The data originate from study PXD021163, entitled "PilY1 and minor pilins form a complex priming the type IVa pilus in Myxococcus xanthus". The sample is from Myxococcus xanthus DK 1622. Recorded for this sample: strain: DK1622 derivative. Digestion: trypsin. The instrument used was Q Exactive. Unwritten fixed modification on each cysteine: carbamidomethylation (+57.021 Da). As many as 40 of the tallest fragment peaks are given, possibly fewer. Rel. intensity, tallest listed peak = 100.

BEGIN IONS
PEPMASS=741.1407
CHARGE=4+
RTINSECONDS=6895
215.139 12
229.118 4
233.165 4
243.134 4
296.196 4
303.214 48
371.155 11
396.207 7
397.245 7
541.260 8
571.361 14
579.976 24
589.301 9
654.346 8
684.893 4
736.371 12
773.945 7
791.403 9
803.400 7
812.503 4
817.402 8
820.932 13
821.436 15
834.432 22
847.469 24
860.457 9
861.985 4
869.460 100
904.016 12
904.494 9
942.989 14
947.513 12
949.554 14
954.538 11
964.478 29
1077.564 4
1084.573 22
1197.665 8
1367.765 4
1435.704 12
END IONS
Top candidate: IAEFGAFVELFPGTDGLIHISELSDKR - 0.90
Molecular formula: C136H209N33O41
Theoretical neutral mass: 2960.5284 Da
Error: +1.8 ppm
Bond coverage: 12 of 26
Source protein: Polyribonucleotide nucleotidyltransferase (pnp, Q1DAM1)
Taxon: Myxococcus xanthus
Annotated peaks: 869.460 y16^2+ | 303.214 y2 | 964.478 b9 | 579.976 y16^3+ | 1084.573 y9 | 834.432 y7 | 821.436 y15^2+ 13C | 942.989 y17^2+ | 820.932 y15^2+ | 736.371 b7 | 215.139 int(EL-28) | 947.513 y8 | 371.155 int(PGTD) | 860.457 y16-18^2+ | 589.301 b6 | 1197.665 y10 | 817.402 y7-17 | 541.260 int(PGTDGL) | 1077.564 b10 | 1367.765 y12 | 229.118 int(VE) | 243.134 int(EL)